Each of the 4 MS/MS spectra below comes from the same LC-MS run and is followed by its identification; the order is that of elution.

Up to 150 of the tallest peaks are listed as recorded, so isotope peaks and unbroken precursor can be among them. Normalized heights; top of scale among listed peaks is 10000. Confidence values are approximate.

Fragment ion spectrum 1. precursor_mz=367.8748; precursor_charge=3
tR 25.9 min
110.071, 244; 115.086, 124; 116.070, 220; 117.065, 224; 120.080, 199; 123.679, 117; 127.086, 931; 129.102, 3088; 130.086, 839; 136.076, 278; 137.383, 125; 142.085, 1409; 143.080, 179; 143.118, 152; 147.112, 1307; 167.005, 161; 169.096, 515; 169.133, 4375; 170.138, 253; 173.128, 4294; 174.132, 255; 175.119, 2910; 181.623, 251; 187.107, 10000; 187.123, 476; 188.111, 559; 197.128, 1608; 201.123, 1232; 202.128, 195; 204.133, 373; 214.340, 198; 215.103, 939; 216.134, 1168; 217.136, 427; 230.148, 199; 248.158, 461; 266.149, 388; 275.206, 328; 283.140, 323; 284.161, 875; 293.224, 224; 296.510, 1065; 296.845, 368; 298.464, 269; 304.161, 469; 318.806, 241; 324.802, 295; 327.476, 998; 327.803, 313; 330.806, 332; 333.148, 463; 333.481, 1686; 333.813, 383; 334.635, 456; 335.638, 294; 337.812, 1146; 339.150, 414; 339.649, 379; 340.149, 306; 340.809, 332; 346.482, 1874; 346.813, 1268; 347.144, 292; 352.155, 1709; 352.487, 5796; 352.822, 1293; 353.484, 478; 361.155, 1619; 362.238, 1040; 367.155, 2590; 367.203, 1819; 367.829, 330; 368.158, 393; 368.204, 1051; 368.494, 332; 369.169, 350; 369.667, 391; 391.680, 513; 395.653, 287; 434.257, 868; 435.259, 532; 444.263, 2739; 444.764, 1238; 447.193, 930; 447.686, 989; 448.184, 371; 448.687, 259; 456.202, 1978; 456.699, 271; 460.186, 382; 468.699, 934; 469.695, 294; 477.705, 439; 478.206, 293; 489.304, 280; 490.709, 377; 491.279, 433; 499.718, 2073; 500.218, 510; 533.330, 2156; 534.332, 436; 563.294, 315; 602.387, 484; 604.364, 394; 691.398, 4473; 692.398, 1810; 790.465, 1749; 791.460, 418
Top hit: N(+0.98)VPVSLESKK (99%)
Fragment annotation: 147.112 (y1); 275.206 (y2); 362.238 (y3); 181.623 (y3++); 491.279 (y4); 604.364 (y5); 691.398 (y6); 790.465 (y7); 444.263 (y8++); 296.510 (y8+++); 215.103 (b2); 129.102 (y1-H2O); 130.086 (y1-NH3); 187.107 (a2); 284.161 (a3); 188.111 (a2 isotope); 296.845 (y8+++ isotope); 444.764 (y8++ isotope); 692.398 (y6 isotope)

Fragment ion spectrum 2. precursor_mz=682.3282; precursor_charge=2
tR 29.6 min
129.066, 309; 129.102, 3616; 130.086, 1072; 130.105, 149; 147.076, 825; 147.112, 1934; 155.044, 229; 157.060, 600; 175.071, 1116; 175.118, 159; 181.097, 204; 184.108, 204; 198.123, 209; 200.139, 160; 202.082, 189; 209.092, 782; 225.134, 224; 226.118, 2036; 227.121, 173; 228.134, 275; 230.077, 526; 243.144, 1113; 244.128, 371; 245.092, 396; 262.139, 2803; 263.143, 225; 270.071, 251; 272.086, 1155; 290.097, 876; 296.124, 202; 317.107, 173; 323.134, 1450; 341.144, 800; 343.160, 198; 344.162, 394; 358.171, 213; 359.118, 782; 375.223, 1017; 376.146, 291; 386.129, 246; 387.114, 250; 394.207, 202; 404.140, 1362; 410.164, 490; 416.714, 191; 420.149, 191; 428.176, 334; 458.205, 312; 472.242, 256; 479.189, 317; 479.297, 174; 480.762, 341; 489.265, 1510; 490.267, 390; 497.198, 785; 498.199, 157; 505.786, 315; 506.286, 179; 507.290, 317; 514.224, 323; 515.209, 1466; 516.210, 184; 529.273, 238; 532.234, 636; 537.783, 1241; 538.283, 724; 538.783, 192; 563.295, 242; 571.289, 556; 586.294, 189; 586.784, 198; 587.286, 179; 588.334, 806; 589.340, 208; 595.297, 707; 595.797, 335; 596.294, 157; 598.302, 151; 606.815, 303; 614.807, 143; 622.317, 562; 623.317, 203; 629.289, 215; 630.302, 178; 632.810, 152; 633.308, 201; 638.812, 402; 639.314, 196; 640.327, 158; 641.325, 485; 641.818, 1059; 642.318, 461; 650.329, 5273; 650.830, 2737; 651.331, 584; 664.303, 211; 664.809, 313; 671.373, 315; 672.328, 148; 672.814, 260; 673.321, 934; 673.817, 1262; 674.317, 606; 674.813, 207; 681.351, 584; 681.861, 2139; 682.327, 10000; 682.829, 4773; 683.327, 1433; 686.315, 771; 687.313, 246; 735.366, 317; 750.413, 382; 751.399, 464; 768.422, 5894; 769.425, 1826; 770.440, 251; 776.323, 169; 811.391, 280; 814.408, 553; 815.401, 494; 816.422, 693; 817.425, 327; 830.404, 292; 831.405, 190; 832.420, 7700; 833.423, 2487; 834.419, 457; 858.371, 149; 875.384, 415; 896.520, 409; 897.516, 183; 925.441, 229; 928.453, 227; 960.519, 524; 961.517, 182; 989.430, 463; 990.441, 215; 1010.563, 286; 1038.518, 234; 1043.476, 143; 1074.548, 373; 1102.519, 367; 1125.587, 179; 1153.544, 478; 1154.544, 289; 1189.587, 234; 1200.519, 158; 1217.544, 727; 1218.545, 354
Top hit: SSDNKPM(+15.99)VNLDK (99%)
Fragment annotation: 147.112 (y1); 262.139 (y2); 375.223 (y3); 489.265 (y4); 588.334 (y5); 735.366 (y6); 832.420 (y7); 416.714 (y7++); 960.519 (y8); 480.762 (y8++); 1074.548 (y9); 537.783 (y9++); 1189.587 (y10); 595.297 (y10++); 638.812 (y11++); 175.071 (b2); 290.097 (b3); 404.140 (b4); 532.234 (b5); 629.289 (b6); 776.323 (b7); 875.384 (b8); 989.430 (b9); 1102.519 (b10); 1217.544 (b11); 129.102 (y1-H2O); 130.086 (y1-NH3); 244.128 (y2-H2O); 472.242 (y4-NH3); 671.373 (y6-CH4SO); 768.422 (y7-CH4SO); 814.408 (y7-H2O); 815.401 (y7-NH3); 896.520 (y8-CH4SO); 1010.563 (y9-CH4SO); 505.786 (y9-CH4SO++); 529.273 (y9-NH3++); 1125.587 (y10-CH4SO); 563.295 (y10-CH4SO++); 586.294 (y10-H2O++); 586.784 (y10-NH3++); 606.815 (y11-CH4SO++); 630.302 (y11-NH3++); 157.060 (b2-H2O); 272.086 (b3-H2O); 386.129 (b4-H2O); 387.114 (b4-NH3); 514.224 (b5-H2O); 515.209 (b5-NH3); 811.391 (b8-CH4SO); 858.371 (b8-NH3); 925.441 (b9-CH4SO); 1038.518 (b10-CH4SO); 1153.544 (b11-CH4SO); 1200.519 (b11-NH3); 147.076 (a2); 376.146 (a4); 650.329 (p-CH4SO++); 673.321 (p-H2O++); 673.817 (p-NH3++); 682.327 (p++); 200.139 (int(NL-CO)); 202.082 (int(DN-CO)); 228.134 (int(NL)); 230.077 (int(DN)); 243.144 (int(NK)); 317.107 (int(SDN)); 343.160 (int(NLD)); 344.162 (int(PM(+15.99)V)); 358.171 (int(DNK)); 458.205 (int(PM(+15.99)VN)); 571.289 (int(PM(+15.99)VNL)); 686.315 (int(PM(+15.99)VNLD)); 130.105 (y1-H2O isotope); 263.143 (y2 isotope); 490.267 (y4 isotope); 506.286 (y9-CH4SO++ isotope); 516.210 (b5-NH3 isotope); 538.283 (y9++ isotope); 538.783 (y9++ 2nd isotope); 587.286 (y10-NH3++ isotope); 589.340 (y5 isotope); 595.797 (y10++ isotope); 596.294 (y10++ 2nd isotope); 639.314 (y11++ isotope); 650.830 (p-CH4SO++ isotope); 651.331 (p-CH4SO++ 2nd isotope); 674.317 (p-NH3++ isotope); 674.813 (p-NH3++ 2nd isotope); 682.829 (p++ isotope); 683.327 (p++ 2nd isotope); 687.313 (int(PM(+15.99)VNLD) isotope); 769.425 (y7-CH4SO isotope); 833.423 (y7 isotope); 834.419 (y7 2nd isotope); 961.517 (y8 isotope); 990.441 (b9 isotope); 1154.544 (b11-CH4SO isotope); 1218.545 (b11 isotope)

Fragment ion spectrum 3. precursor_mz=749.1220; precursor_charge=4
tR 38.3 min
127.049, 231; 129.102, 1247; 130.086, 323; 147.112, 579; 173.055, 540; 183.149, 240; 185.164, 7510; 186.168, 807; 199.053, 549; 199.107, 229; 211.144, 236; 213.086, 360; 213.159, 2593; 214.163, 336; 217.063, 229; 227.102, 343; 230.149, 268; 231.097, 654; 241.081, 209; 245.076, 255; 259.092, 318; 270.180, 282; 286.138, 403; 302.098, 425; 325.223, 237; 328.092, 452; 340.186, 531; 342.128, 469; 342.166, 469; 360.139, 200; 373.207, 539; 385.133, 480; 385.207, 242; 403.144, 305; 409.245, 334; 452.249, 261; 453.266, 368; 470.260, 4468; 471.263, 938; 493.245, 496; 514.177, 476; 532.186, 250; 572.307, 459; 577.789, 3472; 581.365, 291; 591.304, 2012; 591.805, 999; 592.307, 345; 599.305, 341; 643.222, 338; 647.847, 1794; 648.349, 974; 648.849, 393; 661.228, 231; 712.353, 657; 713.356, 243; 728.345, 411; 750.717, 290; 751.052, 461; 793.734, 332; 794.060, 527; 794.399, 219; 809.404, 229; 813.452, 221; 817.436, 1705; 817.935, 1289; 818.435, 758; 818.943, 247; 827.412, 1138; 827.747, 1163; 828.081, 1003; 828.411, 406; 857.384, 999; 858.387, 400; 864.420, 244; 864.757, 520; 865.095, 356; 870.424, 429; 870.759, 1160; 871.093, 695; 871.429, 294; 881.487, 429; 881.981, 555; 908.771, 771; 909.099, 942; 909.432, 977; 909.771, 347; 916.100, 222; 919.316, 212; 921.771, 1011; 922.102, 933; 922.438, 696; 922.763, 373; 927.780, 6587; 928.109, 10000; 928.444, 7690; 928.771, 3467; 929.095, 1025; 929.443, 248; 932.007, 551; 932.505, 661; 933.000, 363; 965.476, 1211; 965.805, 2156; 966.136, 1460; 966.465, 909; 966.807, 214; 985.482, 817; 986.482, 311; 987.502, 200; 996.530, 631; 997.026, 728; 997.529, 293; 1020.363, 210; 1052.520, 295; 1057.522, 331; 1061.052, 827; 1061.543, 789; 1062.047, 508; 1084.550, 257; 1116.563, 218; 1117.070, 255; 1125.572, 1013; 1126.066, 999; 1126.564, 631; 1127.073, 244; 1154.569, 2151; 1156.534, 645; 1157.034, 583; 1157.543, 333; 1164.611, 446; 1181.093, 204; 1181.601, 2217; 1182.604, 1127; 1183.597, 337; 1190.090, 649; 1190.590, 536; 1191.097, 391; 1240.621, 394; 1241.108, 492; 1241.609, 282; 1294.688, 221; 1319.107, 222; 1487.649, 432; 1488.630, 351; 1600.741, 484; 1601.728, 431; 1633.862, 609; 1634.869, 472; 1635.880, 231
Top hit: VLGDETEEEETKPIELPVKEEEPPEK (99%)
Fragment annotation: 147.112 (y1); 373.207 (y3); 470.260 (y4); 599.305 (y5); 728.345 (y6); 857.384 (y7); 985.482 (y8); 493.245 (y8++); 1084.550 (y9); 1181.601 (y10); 591.304 (y10++); 1294.688 (y11); 647.847 (y11++); 1633.862 (y14); 817.436 (y14++); 881.487 (y15++); 932.007 (y16++); 996.530 (y17++); 1061.052 (y18++); 1125.572 (y19++); 1190.090 (y20++); 793.734 (y20+++); 1240.621 (y21++); 827.412 (y21+++); 870.424 (y22+++); 908.771 (y23+++); 927.780 (y24+++); 965.476 (y25+++); 213.159 (b2); 270.180 (b3); 385.207 (b4); 129.102 (y1-H2O); 130.086 (y1-NH3); 452.249 (y4-H2O); 1116.563 (y19-H2O++); 1181.093 (y20-H2O++); 185.164 (a2); 173.055 (int(GD)); 183.149 (int(PI-CO)); 199.107 (int(EP-CO)); 211.144 (int(PI)); 213.086 (int(ET-H2O)); 227.102 (int(EP)); 230.149 (int(TK)); 231.097 (int(ET)); 241.081 (int(EE-H2O)); 245.076 (int(DE)); 259.092 (int(EE)); 286.138 (int(LGD)); 302.098 (int(GDE)); 325.223 (int(PVK)); 340.186 (int(PIE)); 342.128 (int(ETE-H2O)); 360.139 (int(ETE)); 403.144 (int(GDET)); 453.266 (int(PIEL)); 712.353 (int(PVKEEE)); 186.168 (a2 isotope); 214.163 (b2 isotope); 471.263 (y4 isotope); 591.805 (y10++ isotope); 592.307 (y10++ 2nd isotope); 648.349 (y11++ isotope); 648.849 (y11++ 2nd isotope); 713.356 (int(PVKEEE) isotope); 817.935 (y14++ isotope); 818.435 (y14++ 2nd isotope); 818.943 (y14++ 3rd isotope); 827.747 (y21+++ isotope); 828.081 (y21+++ 2nd isotope); 828.411 (y21+++ 3rd isotope); 858.387 (y7 isotope); 870.759 (y22+++ isotope); 871.093 (y22+++ 2nd isotope); 871.429 (y22+++ 3rd isotope); 909.099 (y23+++ isotope); 909.432 (y23+++ 2nd isotope); 909.771 (y23+++ 3rd isotope); 928.109 (y24+++ isotope); 928.444 (y24+++ 2nd isotope); 928.771 (y24+++ 3rd isotope); 932.505 (y16++ isotope); 933.000 (y16++ 2nd isotope); 965.805 (y25+++ isotope); 966.136 (y25+++ 2nd isotope); 966.465 (y25+++ 3rd isotope); 986.482 (y8 isotope); 997.026 (y17++ isotope); 997.529 (y17++ 2nd isotope); 1117.070 (y19-H2O++ isotope); 1126.066 (y19++ isotope); 1126.564 (y19++ 2nd isotope); 1127.073 (y19++ 3rd isotope); 1182.604 (y10 isotope); 1190.590 (y20++ isotope); 1191.097 (y20++ 2nd isotope); 1634.869 (y14 isotope); 1635.880 (y14 2nd isotope)

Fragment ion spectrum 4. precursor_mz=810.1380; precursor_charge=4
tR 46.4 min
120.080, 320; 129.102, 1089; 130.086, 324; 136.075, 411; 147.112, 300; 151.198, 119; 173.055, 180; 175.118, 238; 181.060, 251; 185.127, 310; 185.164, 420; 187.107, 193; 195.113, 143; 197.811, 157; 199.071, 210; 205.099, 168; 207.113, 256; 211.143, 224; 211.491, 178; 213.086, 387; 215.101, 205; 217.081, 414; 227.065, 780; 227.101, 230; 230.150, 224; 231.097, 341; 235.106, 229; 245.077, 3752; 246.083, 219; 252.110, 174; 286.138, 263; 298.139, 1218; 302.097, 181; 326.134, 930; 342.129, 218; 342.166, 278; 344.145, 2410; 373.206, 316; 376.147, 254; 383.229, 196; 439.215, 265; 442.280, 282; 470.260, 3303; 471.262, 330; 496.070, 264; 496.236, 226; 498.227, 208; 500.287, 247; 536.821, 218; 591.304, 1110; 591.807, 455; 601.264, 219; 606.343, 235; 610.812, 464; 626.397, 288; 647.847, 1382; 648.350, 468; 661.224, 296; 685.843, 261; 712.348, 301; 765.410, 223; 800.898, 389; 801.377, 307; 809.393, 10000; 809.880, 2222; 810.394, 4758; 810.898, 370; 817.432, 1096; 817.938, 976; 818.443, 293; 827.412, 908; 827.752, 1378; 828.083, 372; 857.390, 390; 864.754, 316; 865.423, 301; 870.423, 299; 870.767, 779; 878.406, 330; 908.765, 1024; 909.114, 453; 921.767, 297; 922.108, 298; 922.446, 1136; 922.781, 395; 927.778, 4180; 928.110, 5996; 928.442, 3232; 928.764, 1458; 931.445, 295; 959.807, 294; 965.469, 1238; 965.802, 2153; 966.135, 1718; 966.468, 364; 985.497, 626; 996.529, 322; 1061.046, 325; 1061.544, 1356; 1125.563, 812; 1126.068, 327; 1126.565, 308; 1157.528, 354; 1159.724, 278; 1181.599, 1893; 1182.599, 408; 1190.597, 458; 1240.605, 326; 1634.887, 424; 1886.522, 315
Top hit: EDVLGDETEEEETKPIELPVKEEEPPEK (99%)
Fragment annotation: 147.112 (y1); 373.206 (y3); 187.107 (y3++); 470.260 (y4); 857.390 (y7); 1181.599 (y10); 591.304 (y10++); 647.847 (y11++); 817.432 (y14++); 996.529 (y17++); 1061.046 (y18++); 1125.563 (y19++); 1240.605 (y21++); 827.412 (y21+++); 870.423 (y22+++); 908.765 (y23+++); 927.778 (y24+++); 965.469 (y25+++); 245.077 (b2); 344.145 (b3); 129.102 (y1-H2O); 130.086 (y1-NH3); 227.065 (b2-H2O); 326.134 (b3-H2O); 439.215 (b4-H2O); 496.236 (b5-H2O); 217.081 (a2); 173.055 (int(GD)); 195.113 (int(PP)); 211.143 (int(PI)); 213.086 (int(ET-H2O)); 215.101 (int(DV)); 227.101 (int(EP)); 230.150 (int(TK)); 231.097 (int(ET)); 286.138 (int(LGD)); 302.097 (int(GDE)); 712.348 (int(PVKEEE)); 471.262 (y4 isotope); 591.807 (y10++ isotope); 648.350 (y11++ isotope); 817.938 (y14++ isotope); 818.443 (y14++ 2nd isotope); 827.752 (y21+++ isotope); 828.083 (y21+++ 2nd isotope); 928.110 (y24+++ isotope); 928.442 (y24+++ 2nd isotope); 965.802 (y25+++ isotope); 966.135 (y25+++ 2nd isotope); 966.468 (y25+++ 3rd isotope); 1126.068 (y19++ isotope); 1126.565 (y19++ 2nd isotope); 1182.599 (y10 isotope)

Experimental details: The sample derives from Homo sapiens. MS/MS fragmentation: HCD.